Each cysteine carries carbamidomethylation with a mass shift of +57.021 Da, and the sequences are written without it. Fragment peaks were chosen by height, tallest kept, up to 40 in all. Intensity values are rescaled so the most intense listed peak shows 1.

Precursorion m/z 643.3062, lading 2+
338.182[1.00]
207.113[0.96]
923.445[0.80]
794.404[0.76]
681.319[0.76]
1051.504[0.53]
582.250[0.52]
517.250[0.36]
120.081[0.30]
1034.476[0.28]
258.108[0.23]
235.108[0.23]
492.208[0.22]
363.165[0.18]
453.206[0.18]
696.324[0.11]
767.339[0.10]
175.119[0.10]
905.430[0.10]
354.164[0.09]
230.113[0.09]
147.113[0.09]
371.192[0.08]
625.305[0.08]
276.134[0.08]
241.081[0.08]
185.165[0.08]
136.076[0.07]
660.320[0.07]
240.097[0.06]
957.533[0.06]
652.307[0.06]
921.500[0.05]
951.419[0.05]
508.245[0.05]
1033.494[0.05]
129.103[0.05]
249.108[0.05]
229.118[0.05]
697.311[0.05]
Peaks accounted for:
| m/z | ion |
|---|---|
| 338.182 | y2 |
| 207.113 | a2 |
| 923.445 | y7 |
| 794.404 | y6 |
| 681.319 | y5 |
| 1051.504 | y8 |
| 582.250 | y4 |
| 517.250 | y8-H2O++ |
| 120.081 | F immonium |
| 1034.476 | y8-NH3 |
| 258.108 | internal QE |
| 235.108 | b2 |
| 492.208 | b4 |
| 363.165 | b3 |
| 453.206 | y3 |
| 175.119 | y1 |
| 905.430 | y7-H2O |
| 230.113 | internal QE-CO |
| 371.192 | internal QEL |
| 276.134 | internal FQ |
| 136.076 | Y immonium |
| 240.097 | internal QE-H2O |
| 1033.494 | y8-H2O |
| 229.118 | internal VE |
Putative peptide: SFQELVEDYR
Match confidence: 0.99
Molecular formula: C57H84N14O20; Explained intensity: 88%; Bonds covered: 8 of 9; Precursor neutral mass: 1284.598 Da

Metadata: Taxon: Homo sapiens. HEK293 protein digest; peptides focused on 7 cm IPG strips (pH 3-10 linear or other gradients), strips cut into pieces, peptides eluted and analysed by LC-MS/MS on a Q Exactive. Sample conditions: run type: fraction series; strain: HEK293; material: cells; fraction: 06. Fragmentation | HCD.